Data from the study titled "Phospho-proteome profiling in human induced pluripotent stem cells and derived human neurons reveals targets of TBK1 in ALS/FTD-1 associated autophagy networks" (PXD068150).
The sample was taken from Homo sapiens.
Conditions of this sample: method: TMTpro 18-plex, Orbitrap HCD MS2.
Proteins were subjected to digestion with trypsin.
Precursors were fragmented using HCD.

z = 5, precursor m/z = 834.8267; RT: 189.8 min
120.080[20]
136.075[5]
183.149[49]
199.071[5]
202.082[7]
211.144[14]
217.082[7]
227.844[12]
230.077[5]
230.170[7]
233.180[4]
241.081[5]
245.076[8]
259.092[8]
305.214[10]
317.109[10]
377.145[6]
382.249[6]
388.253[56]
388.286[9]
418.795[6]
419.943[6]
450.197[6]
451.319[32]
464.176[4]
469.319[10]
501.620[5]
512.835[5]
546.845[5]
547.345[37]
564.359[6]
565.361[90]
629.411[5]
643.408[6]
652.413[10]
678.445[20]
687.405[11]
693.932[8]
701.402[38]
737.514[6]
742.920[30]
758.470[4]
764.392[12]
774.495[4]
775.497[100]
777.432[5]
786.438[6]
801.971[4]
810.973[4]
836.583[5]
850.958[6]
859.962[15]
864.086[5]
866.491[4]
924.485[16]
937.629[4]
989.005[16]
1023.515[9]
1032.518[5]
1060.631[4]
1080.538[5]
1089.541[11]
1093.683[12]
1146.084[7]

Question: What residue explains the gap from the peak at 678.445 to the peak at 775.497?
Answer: The match is proline (P): gap 97.052, residue mass 97.053.

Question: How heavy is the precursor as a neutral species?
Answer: 4169.097 Da, from (m/z − 1.00728) × 5.

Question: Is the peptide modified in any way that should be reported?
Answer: Yes, this peptide carries a TMTpro tag on the N-terminus, a TMTpro tag on K1, phosphorylation on S5 and a TMTpro tag on K29.

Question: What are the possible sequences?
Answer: [TMTpro]-K[TMTpro]VTSS[Phospho]PITSEEESNLSNDFIDENGLPINK[TMTpro], 85%; alternatively [TMTpro]-K[TMTpro]VTS[Phospho]SPITSEEESNLSNDFIDENGLPINK[TMTpro], 5%
The doubt is over which residue is modified.

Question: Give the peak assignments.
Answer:
- y4, 775.497
- y2, 565.361
- y4++, 388.253
- internal PI-CO, 183.149
- b7++, 701.402
- b5-H3PO4++, 547.345
- y1, 451.319
- b8-H2O++, 742.920
- y3, 678.445
- imm(F), 120.080
- b11++, 924.485
- b12++, 989.005
- b10++, 859.962
- internal PI, 211.144
- b5-H3PO4, 1093.683
- b14++, 1089.541
- cleaved tag, 305.214
- b7-H3PO4++, 652.413
- b3++, 469.319
- internal SND, 317.109
- b13-H2O++, 1023.515
- internal EE, 259.092
- internal DE, 245.076
- internal SE, 217.082
- b15++, 1146.084
- internal SN, 202.082
- b2++, 418.795
- internal NDF, 377.145
- b1, 737.514
- b10-H2O++, 850.958
- b9-H2O++, 786.438
- internal ND, 230.077
- b13++, 1032.518
- b4++, 512.835
- b14-H2O++, 1080.538
- internal SE-H2O, 199.071
- internal EE-H2O, 241.081
- b2, 836.583
- b3, 937.629
- internal SNDF, 464.176
- y4-NH3, 758.470
- b10-H3PO4++, 810.973

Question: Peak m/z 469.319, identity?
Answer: m/z 469.319, ion b3++, the first 3 residues (KVT), charge 2+.

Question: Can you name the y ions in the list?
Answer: y1, y2, y3 and y4.